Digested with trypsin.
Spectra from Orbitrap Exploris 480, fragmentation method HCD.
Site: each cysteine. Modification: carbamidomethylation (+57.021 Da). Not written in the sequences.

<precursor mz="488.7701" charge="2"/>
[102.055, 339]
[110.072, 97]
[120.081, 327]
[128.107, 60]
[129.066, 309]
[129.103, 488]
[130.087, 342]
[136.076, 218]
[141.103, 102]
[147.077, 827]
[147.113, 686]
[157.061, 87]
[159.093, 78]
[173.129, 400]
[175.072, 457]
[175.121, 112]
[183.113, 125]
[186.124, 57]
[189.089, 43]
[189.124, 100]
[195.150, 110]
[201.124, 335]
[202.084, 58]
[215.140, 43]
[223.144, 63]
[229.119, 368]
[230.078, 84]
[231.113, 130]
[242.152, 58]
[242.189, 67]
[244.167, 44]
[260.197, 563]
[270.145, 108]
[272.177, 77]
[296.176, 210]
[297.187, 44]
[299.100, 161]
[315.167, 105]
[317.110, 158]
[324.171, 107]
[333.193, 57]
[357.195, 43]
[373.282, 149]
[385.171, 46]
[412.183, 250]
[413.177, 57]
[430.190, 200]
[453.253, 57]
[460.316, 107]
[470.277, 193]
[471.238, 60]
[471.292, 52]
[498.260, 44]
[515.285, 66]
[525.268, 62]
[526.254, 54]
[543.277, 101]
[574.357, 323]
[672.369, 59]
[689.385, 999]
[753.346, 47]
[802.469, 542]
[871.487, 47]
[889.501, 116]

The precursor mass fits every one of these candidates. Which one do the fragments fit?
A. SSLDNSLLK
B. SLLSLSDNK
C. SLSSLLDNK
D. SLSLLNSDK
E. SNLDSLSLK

Choice A, SSLDNSLLK.

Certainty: very strong, 99%
Matched peaks: y1 = 147.113, y2 = 260.197, y3 = 373.282, y4 = 460.316, y5 = 574.357, y6 = 689.385, y7 = 802.469, y8 = 889.501, b2 = 175.072, y1-18 = 129.103, y1-17 = 130.087, y2-18 = 242.189, y8-18 = 871.487, b2-18 = 157.061, b3-18 = 270.145, b4-18 = 385.171, a2 = 147.077, internal-SL-28 = 173.129, internal-SL-18 = 183.113, internal-SL = 201.124, internal-NS = 202.084, internal-LD = 229.119, internal-DN = 230.078, internal-DNS-18 = 299.100, internal-NSL = 315.167, internal-DNS = 317.110